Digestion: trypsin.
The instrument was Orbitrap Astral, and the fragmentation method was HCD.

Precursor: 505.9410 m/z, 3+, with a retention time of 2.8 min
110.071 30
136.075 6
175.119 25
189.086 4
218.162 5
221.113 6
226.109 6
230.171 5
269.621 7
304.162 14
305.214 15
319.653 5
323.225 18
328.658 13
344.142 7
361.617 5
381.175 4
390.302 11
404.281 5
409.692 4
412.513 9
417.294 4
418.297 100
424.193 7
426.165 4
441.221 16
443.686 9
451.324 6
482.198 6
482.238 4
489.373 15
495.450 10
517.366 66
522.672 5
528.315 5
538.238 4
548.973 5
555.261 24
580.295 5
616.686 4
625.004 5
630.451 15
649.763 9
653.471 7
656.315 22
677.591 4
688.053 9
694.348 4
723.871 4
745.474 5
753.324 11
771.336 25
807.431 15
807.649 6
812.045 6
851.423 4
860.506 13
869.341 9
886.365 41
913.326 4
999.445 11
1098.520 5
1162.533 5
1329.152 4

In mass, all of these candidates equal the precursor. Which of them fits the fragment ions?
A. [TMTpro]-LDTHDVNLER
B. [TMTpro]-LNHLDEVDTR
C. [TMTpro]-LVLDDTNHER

Candidate C: [TMTpro]-LVLDDTNHER.

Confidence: 0.99
Ions assigned: y1 = 175.119, y2 = 304.162, y3 = 441.221, y3++ = 221.113, y4 = 555.261, y5 = 656.315, y5++ = 328.658, y6 = 771.336, y7 = 886.365, y7++ = 443.686, y8 = 999.445, y9 = 1098.520, b1 = 418.297, b2 = 517.366, b3 = 630.451, b4 = 745.474, b5 = 860.506, y3-NH3 = 424.193, y4-NH3 = 538.238, y4-NH3++ = 269.621, y5-H2O++ = 319.653, y6-H2O = 753.324, y7-NH3 = 869.341, a1 = 390.302, a2 = 489.373, int LDD = 344.142, int TNHE = 482.198, immonium H = 110.071, tag ion = 305.214